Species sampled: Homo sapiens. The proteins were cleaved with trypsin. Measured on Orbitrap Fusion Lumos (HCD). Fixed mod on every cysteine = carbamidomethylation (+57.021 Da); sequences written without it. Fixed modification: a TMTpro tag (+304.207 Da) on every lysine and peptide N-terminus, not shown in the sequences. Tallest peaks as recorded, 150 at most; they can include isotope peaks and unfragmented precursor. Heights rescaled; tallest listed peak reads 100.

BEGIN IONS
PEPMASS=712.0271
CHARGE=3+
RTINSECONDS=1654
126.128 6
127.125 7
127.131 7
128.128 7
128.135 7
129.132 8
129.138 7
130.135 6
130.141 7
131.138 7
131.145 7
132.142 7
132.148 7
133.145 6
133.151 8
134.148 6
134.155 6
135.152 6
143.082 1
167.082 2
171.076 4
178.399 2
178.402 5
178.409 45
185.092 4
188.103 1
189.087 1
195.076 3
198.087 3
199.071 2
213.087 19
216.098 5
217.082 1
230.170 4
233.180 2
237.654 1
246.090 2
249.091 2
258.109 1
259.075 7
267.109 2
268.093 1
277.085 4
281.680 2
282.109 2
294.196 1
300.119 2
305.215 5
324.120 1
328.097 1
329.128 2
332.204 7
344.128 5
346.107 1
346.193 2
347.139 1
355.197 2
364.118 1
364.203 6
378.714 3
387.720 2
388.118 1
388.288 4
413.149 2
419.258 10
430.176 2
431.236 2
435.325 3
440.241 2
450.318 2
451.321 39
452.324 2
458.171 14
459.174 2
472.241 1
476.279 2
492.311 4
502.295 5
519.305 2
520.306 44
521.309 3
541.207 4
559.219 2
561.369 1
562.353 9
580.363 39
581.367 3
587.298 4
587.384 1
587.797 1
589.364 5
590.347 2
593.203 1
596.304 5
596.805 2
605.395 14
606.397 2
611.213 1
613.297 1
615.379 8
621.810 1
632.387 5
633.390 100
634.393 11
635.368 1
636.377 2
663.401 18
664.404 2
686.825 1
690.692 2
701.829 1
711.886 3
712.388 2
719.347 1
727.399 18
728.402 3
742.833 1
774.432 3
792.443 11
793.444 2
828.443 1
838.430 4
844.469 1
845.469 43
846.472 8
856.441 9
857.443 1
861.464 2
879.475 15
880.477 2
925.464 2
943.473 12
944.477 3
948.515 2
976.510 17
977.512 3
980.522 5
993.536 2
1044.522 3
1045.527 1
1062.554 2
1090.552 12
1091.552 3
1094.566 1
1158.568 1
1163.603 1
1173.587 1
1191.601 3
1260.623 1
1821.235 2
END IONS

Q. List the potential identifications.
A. NTLPDMNTSEM(ox)EK
Match confidence: near certain

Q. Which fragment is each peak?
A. 126.13 tag reporter, 127.13 tag reporter, 127.13 tag reporter, 128.13 tag reporter, 128.14 tag reporter, 129.13 tag reporter, 129.14 tag reporter, 130.14 tag reporter, 130.14 tag reporter, 131.14 tag reporter, 131.15 tag reporter, 132.14 tag reporter, 132.15 tag reporter, 133.15 tag reporter, 133.15 tag reporter, 134.15 tag reporter, 134.16 tag reporter, 135.15 tag reporter, 171.08 internal TS-18, 185.09 internal PD-28, 188.10 internal NT-28, 189.09 internal TS, 198.09 internal NT-18, 199.07 internal SE-18, 213.09 internal PD, 216.10 internal NT, 217.08 internal SE, 246.09 internal MN, 249.09 internal EM(ox)-28, 259.08 internal EM(ox)-18, 277.09 internal EM(ox), 281.68 y2-18^2, 305.22 intact tag, 329.13 internal MNT-18, 332.20 y3-64^2, 344.13 internal PDM, 346.11 internal SEM(ox)-18, 347.14 internal MNT, 355.20 y3-18^2, 364.12 internal SEM(ox), 364.20 y3^2, 419.26 b1, 440.24 y5-64^2, 451.32 y1, 452.32 y1 M+1, 458.17 internal PDMN, 459.17 internal PDMN M+1, 472.24 y5^2, 492.31 a2, 502.30 b2-18, 520.31 b2, 521.31 b2 M+1, 559.22 internal PDMNT, 562.35 y2-18, 580.36 y2, 581.37 y2 M+1, 605.40 a3, 606.40 a3 M+1, 615.38 b3-18, 633.39 b3, 634.39 b3 M+1, 663.40 y3-64, 664.40 y3-64 M+1, 690.69 prec-64^3, 727.40 y3, 728.40 y3 M+1, 742.83 y10-17^2, 792.44 y4-64, 793.44 y4-64 M+1, 828.44 b5-17, 838.43 y4-18, 845.47 b5, 846.47 b5 M+1, 856.44 y4, 857.44 y4 M+1, 879.48 y5-64, 880.48 y5-64 M+1, 925.46 y5-18, 943.47 y5, 944.48 y5 M+1, 948.52 a6, 976.51 b6, 977.51 b6 M+1, 980.52 y6-64, 1044.52 y6, 1045.53 y6 M+1, 1062.55 a7, 1090.55 b7, 1091.55 b7 M+1, 1094.57 y7-64, 1158.57 y7, 1163.60 a8, 1173.59 b8-18, 1191.60 b8, 1260.62 b9-18

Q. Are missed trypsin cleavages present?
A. No missed cleavages.

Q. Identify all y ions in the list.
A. y1, y2, y3, y4, y5, y6 and y7.

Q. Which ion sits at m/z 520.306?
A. Assignment for m/z 520.306: b2, i.e. the first 2 residues (NT), charge 1+.